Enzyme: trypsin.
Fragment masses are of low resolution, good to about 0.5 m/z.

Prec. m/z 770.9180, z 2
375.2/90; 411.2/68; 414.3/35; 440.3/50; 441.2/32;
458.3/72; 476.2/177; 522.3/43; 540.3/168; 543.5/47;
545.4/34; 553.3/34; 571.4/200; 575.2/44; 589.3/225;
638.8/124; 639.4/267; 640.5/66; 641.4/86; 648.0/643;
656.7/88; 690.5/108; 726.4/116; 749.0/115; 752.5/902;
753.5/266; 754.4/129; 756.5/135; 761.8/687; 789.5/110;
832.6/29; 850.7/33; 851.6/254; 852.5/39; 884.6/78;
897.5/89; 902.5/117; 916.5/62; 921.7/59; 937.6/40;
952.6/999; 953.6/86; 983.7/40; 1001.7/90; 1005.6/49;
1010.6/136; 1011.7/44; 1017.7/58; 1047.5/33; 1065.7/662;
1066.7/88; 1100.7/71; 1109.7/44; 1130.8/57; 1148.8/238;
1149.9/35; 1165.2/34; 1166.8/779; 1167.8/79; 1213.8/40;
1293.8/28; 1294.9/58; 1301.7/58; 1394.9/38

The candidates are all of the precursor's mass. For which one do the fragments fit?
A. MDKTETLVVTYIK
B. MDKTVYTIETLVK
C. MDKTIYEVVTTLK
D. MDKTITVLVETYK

Option D.

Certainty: firm
Assignments: 375.2 [b3] | 411.2 [y3] | 458.3 [b4-H2O] | 476.2 [b4] | 522.3 [y4-H2O] | 540.3 [y4] | 571.4 [b5-H2O] | 589.3 [b5] | 639.4 [y5] | 640.5 [y5 isotope] | 648.0 [y11++] | 690.5 [b6] | 752.5 [y6] | 753.5 [y6 isotope] | 761.8 [prec-H2O++] | 789.5 [b7] | 851.6 [y7] | 852.5 [y7 isotope] | 884.6 [b8-H2O] | 902.5 [b8] | 952.6 [y8] | 953.6 [y8 isotope] | 983.7 [b9-H2O] | 1001.7 [b9] | 1065.7 [y9] | 1066.7 [y9 isotope] | 1130.8 [b10] | 1148.8 [y10-H2O] | 1149.9 [y10-H2O isotope] | 1166.8 [y10] | 1167.8 [y10 isotope] | 1213.8 [b11-H2O] | 1294.9 [y11] | 1394.9 [b12]